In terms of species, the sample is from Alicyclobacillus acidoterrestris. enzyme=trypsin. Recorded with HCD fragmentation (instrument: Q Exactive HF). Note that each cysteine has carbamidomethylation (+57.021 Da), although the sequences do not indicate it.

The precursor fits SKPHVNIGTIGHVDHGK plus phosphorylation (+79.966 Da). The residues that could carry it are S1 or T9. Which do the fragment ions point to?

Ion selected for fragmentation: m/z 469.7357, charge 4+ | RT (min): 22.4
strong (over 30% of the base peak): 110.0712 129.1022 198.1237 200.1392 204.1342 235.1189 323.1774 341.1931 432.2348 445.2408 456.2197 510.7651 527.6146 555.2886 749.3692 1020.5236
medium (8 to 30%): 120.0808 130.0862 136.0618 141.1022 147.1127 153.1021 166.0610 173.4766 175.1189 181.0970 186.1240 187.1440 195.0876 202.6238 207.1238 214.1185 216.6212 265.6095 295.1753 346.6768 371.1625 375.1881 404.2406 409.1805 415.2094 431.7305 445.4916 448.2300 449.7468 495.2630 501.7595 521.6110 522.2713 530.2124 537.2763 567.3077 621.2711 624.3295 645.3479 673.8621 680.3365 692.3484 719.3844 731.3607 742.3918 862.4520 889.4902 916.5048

When tested against y10²⁺ at 510.7651, y15³⁺ at 527.6146 and y10 at 1020.5236, the placement at S1 holds and the placement at T9 does not. The modification sits at S1, so the peptide is S[+79.9663]KPHVNIGTIGHVDHGK.

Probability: 99%
Peak identities:
imm. H 110.0712
y1-H2O 129.1022
y1-NH3 130.0862
y1 147.1127
y2-H2O 186.1240
internal GH 195.0876
b2-H3PO4 198.1237
y2 204.1342
internal PH-CO 207.1238
internal VN 214.1185
b4-H3PO4²⁺ 216.6212
internal PH 235.1189
b4²⁺ 265.6095
b3-H3PO4 295.1753
b6-H3PO4²⁺ 323.1774
y3 341.1931
y6²⁺ 346.6768
y7²⁺ 375.1881
internal GHVD 409.1805
y8²⁺ 431.7305
b4-H3PO4 432.2348
p-H3PO4⁴⁺ 445.2408
p-H3PO4⁴⁺ isotope 445.4916
internal PHVN 448.2300
y4 456.2197
y14³⁺ 495.2630
y10-H2O²⁺ 501.7595
y10²⁺ 510.7651
y15³⁺ 527.6146
b4 530.2124
y5-H2O 537.2763
y5 555.2886
y11²⁺ 567.3077
y12²⁺ 624.3295
b6-H3PO4 645.3479
y13²⁺ 673.8621
y6 692.3484
b14-H3PO4²⁺ 719.3844
y7-H2O 731.3607
y14²⁺ 742.3918
y7 749.3692
y8 862.4520
b9-H3PO4 916.5048
y10 1020.5236